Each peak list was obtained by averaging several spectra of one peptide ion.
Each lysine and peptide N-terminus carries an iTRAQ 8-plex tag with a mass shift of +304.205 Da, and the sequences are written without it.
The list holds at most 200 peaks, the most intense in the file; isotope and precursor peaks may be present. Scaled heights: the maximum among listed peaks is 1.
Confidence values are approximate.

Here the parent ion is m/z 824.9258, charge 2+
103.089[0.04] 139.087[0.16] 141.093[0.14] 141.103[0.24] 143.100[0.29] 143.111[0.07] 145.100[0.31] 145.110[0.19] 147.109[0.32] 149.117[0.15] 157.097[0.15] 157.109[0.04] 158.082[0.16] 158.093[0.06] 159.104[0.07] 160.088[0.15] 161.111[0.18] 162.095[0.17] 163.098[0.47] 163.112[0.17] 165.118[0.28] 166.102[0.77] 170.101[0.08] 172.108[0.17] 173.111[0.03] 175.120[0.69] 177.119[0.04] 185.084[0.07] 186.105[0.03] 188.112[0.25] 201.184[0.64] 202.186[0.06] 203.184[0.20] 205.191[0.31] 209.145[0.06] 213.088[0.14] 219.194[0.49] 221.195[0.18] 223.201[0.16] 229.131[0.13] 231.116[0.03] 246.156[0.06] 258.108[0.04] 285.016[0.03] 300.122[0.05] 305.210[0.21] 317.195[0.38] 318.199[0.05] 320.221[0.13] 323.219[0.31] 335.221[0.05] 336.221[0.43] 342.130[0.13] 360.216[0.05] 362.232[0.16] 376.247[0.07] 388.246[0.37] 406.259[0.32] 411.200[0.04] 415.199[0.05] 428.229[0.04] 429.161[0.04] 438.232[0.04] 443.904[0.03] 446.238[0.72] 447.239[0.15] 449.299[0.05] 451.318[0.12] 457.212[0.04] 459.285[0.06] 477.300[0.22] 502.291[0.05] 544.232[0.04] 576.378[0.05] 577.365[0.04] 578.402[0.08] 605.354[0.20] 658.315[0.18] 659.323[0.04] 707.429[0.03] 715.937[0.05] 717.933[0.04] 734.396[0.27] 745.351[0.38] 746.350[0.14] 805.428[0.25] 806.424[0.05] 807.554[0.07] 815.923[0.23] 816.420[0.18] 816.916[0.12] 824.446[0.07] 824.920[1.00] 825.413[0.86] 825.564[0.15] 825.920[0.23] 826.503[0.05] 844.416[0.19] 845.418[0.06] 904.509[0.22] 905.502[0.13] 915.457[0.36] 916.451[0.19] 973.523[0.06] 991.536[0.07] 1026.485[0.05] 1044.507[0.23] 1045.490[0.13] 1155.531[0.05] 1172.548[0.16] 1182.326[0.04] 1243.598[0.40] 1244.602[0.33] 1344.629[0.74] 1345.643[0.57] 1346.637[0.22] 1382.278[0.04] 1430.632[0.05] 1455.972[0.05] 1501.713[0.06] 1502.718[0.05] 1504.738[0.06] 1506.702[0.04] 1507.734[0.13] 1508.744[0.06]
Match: TAQEAVSPDEAAR - very strong
Molecular formula: C61[13C]7H113N20[15N]O26
Intensity explained: 45%
From protein: Mechanosensitive channel MscK (mscK, P77338)
Protein positions: 268-280
Assigned peaks: 157.109 y1-H2O | 158.093 y1-NH3 | 175.120 y1 | 229.131 y2-NH3 | 246.156 y2 | 300.122 SPD internal | 305.210 whole tag | 317.195 y3 | 318.199 y3 13C | 342.130 PDE internal | 406.259 b1 | 428.229 y4-H2O | 429.161 SPDE internal | 446.238 y4 | 447.239 y4 13C | 449.299 a2 | 459.285 b2-H2O | 477.300 b2 | 544.232 y5-NH3 | 577.365 a3 | 605.354 b3 | 658.315 y6 | 659.323 y6 13C | 734.396 b4 | 745.351 y7 | 746.350 y7 13C | 805.428 b5 | 806.424 b5 13C | 815.923 p-H2O 2+ | 816.420 p-H2O 2+ 13C | 816.916 p-H2O 2+ 13C2 | 824.920 p 2+ | 825.413 p 2+ 13C | 825.920 p 2+ 13C2 | 844.416 y8 | 845.418 y8 13C | 904.509 b6 | 905.502 b6 13C | 915.457 y9 | 916.451 y9 13C | 973.523 b7-H2O | 991.536 b7 | 1026.485 y10-H2O | 1044.507 y10 | 1155.531 y11-NH3 | 1172.548 y11 | 1243.598 y12 | 1244.602 y12 13C

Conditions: Sample organism: Escherichia coli. The technique used to fragment the peptides was HCD.